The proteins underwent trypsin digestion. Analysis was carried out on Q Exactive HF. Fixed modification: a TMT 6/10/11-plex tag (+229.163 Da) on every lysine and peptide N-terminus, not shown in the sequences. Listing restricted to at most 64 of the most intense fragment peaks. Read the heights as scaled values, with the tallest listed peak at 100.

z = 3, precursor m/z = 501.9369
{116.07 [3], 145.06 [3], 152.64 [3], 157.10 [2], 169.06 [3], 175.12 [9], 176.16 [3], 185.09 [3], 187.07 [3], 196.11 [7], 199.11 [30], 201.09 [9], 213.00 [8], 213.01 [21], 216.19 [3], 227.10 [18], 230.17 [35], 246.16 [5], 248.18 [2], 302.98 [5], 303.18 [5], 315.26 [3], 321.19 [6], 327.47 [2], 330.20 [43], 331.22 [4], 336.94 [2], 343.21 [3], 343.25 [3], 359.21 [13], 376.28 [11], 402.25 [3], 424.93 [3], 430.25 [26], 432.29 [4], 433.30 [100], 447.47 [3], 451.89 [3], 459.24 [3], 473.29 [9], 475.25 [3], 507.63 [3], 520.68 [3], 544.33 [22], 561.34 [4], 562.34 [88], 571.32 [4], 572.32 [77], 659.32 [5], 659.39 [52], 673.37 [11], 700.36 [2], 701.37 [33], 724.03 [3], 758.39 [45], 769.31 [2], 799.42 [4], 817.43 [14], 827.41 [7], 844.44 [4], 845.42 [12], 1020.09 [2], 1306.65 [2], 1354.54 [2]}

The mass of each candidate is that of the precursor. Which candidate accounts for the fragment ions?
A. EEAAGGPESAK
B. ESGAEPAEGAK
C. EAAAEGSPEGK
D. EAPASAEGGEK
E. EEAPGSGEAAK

C, which is EAAAEGSPEGK.

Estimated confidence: confident, 99%
Peak identities: y2 at 433.30, y3 at 562.34, b4 at 572.32, y4 at 659.39, b6 at 758.39, y4^2 at 330.20, tag ion at 230.17, b5 at 701.37, PE-CO internal at 199.11, b2 at 430.25, y3-H2O at 544.33, PE internal at 227.10, a7 at 817.43, b1 at 359.21, b7 at 845.42, a5 at 673.37, y1 at 376.28, AE internal at 201.09, a3 at 473.29, b7-H2O at 827.41, y4-H2O^2 at 321.19, a1 at 331.22, GS internal at 145.06, EG-H2O internal at 169.06, a2 at 402.25, SP internal at 185.09, EG internal at 187.07, SP-CO internal at 157.10